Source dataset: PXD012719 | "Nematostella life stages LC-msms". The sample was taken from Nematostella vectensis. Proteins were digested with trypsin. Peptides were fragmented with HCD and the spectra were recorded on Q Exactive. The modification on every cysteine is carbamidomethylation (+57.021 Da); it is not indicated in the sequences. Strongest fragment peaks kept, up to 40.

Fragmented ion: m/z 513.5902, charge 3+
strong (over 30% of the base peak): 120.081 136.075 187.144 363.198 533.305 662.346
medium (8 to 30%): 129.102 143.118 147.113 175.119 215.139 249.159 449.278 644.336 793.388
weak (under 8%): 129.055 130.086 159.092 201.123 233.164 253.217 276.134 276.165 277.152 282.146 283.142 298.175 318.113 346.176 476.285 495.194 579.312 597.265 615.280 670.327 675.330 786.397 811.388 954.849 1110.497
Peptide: TLTIMDAMEGLSTR (prob. 99%)
Modifications: none
Chemical formula: C63H111N17O23S2
Calculated mass: 1537.7480 Da
Mass error: +0.5 ppm
Share of listed intensity explained: 62%
Bond coverage: 9 of 13
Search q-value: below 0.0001
Organism: Nematostella vectensis
Precursor neutral mass: 1537.749 Da
Order not fixed by the main ion series: T1-L2, T3-I4, M5-A7
Annotated peaks: 175.119 [y_1]; 187.144 [a_2]; 201.123 [internal-LS]; 215.139 [b_2]; 276.165 [y_2]; 298.175 [b_3-18]; 318.113 [internal-MDA]; 346.176 [y_3-17]; 363.198 [y_3]; 476.285 [y_4]; 533.305 [y_5]; 644.336 [y_6-18]; 662.346 [y_6]; 793.388 [y_7]; 1110.497 [y_10]